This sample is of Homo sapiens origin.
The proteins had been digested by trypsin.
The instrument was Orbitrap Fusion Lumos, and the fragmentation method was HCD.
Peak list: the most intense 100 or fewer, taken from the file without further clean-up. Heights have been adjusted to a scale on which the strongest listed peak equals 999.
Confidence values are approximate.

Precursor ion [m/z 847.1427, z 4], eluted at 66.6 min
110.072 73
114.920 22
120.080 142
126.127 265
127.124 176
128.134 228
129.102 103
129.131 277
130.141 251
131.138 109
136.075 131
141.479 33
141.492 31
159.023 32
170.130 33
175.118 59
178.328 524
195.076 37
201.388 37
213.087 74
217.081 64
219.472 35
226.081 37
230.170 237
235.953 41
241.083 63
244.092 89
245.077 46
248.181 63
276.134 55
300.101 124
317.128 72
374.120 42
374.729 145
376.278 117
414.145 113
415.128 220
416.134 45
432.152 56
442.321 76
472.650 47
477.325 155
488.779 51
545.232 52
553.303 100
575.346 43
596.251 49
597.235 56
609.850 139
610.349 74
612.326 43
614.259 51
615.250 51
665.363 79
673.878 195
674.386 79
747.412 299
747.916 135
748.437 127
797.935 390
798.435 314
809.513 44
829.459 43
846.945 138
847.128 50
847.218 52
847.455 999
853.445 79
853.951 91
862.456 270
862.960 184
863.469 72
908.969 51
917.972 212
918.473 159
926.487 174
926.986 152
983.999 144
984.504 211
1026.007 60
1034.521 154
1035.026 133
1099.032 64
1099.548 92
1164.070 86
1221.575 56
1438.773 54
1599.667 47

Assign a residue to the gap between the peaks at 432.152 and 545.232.
It works out to 113.080, which fits leucine or isoleucine (L/I) (residue mass 113.084).

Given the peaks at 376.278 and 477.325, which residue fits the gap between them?
The gap equals 101.047 and corresponds to threonine (T), which has a residue mass of 101.048.

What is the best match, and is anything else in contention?
QGMDLSANQDEETDQETFQLEIDRDTK(tmt)
Confidence: 99%

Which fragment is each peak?
imm F 120.080
tag reporter 126.127
tag reporter 127.124
tag reporter 128.134
tag reporter 129.131
tag reporter 130.141
tag reporter 131.138
int TD 217.081
cleaved tag 230.170
int QD 244.092
int DE 245.077
int FQ 276.134
b3-NH3 300.101
b3 317.128
int DEE 374.120
y4++ 374.729
y1 376.278
b4-H2O 414.145
b4-NH3 415.128
b4-NH3 13C 416.134
b4 432.152
y2 477.325
y6++ 488.779
b5 545.232
y7++ 553.303
y8++ 609.850
y8++ 13C 610.349
b6-H2O 614.259
b6-NH3 615.250
y9-NH3++ 665.363
y9++ 673.878
y10++ 747.412
y10++ 13C 747.916
y11++ 797.935
y11++ 13C 798.435
y12-H2O++ 853.445
y12-NH3++ 853.951
y12++ 862.456
y12++ 13C 862.960
y12++ 13C2 863.469
y13-NH3++ 917.972
y13-NH3++ 13C 918.473
y13++ 926.487
y13++ 13C 926.986
y14++ 983.999
y14++ 13C 984.504
y15-NH3++ 1026.007
y15++ 1034.521
y15++ 13C 1035.026
y16++ 1099.032

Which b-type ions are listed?
b3, b4 and b5.

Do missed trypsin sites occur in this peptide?
1 in total, after R24.

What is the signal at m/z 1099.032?
mz=1099.032; ion=y16++; description=the last 16 residues (ETDQETFQLEIDRDTK), charge 2+

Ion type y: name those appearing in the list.
y1, y2, y4, y6, y7, y8, y9, y10, y11, y12, y13, y14, y15 and y16.